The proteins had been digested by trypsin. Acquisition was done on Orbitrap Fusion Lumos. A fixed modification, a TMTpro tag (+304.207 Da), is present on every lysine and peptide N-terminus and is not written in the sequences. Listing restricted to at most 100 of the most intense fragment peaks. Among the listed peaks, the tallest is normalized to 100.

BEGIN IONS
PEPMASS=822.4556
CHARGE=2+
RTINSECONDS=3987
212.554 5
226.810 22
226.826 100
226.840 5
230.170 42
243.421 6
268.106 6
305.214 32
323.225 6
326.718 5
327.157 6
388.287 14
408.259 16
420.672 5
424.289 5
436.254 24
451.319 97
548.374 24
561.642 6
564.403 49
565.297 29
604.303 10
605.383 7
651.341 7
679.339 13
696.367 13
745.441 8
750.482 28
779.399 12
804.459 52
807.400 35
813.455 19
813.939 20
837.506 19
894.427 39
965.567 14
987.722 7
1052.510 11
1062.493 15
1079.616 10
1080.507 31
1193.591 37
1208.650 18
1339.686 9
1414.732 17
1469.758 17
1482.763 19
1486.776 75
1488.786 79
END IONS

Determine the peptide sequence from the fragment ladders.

Precursor m/z 822.4556 at 2+ works out to 1642.897 Da neutral mass.

y series, C-terminal residue first, counted from water plus a proton (19.018):
y1 451.319: +432.301 = K(+304.21)
y2 564.403: +113.084 = L/I
y3 750.482: +186.079 = W
y4 837.506: +87.024 = S
y5 965.567: +128.061 = Q
y6 1079.616: +114.049 = N
y7 1208.650: +129.034 = E
Gap between the last y ion and the whole peptide (MH+): 435.25 = M with the terminal +304.21

b series, N-terminal end first, starting from the mass of a proton (1.007):
b1 436.254: +435.247 = M with the terminal +304.21
b2 565.297: +129.043 = E
b3 679.339: +114.042 = N
b4 807.400: +128.061 = Q
b5 894.427: +87.027 = S
b6 1080.507: +186.080 = W
b7 1193.591: +113.084 = L/I
Final b -> MH+ less water: 432.30 = K(+304.21)

This spectrum was matched to MENQSWLK, which has a computed mass of 1642.900 Da. These steps cannot tell L from I.

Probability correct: 99%
Matched peaks: 451.319 y_1+; 564.403 y_2+; 750.482 y_3+; 837.506 y_4+; 965.567 y_5+; 1079.616 y_6+; 1208.650 y_7+; 436.254 b_1+; 565.297 b_2+; 679.339 b_3+; 807.400 b_4+; 894.427 b_5+; 1080.507 b_6+; 1193.591 b_7+; 1062.493 b_6-H2O+; 408.259 a_1+; 651.341 a_3+; 779.399 a_4+; 1052.510 a_6+; 813.455 precursor-H2O++; 813.939 precursor-NH3++; 305.214 whole tag